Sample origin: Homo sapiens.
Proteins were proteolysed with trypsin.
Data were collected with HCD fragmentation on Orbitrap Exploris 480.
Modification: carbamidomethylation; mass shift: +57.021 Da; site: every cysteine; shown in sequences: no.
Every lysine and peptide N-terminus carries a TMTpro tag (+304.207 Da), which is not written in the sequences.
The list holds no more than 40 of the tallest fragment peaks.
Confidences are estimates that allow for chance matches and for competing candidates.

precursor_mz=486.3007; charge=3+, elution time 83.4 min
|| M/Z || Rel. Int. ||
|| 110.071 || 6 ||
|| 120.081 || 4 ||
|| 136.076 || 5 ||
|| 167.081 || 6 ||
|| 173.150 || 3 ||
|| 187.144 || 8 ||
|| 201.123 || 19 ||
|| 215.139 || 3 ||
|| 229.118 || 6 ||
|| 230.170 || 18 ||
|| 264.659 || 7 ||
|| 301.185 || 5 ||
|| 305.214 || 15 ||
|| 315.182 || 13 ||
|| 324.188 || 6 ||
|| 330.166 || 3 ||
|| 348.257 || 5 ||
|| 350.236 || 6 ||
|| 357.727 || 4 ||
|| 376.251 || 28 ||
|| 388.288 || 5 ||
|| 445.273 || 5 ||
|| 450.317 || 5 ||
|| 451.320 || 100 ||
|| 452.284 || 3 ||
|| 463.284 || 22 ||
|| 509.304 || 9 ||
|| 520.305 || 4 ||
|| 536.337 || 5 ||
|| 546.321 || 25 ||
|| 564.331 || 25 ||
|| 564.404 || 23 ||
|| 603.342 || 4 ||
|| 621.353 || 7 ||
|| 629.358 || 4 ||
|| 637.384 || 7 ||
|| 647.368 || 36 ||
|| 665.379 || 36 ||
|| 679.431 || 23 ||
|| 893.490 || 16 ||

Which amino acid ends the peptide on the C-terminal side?
Lysine, written K.

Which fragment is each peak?
187.144 is TL-CO internal, 201.123 is LD-CO internal, 215.139 is TL internal, 229.118 is LD internal, 305.214 is cleaved tag, 330.166 is TLD internal, 348.257 is a1, 376.251 is b1, 445.273 is b2-H2O, 451.320 is y1, 463.284 is b2, 536.337 is a3, 546.321 is b3-H2O, 564.331 is b3, 564.404 is y2, 637.384 is a4, 647.368 is b4-H2O, 665.379 is b4, 679.431 is y3, 893.490 is b6

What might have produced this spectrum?
ASTTLDIK
Estimated confidence: 0.99
Other candidates: none found

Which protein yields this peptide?
Microtubule-associated protein 1B (MAP1B, P46821), residues 1233 to 1240.

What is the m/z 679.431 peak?
Peak at m/z 679.431, assigned y3: the last 3 residues (DIK), charge 1+.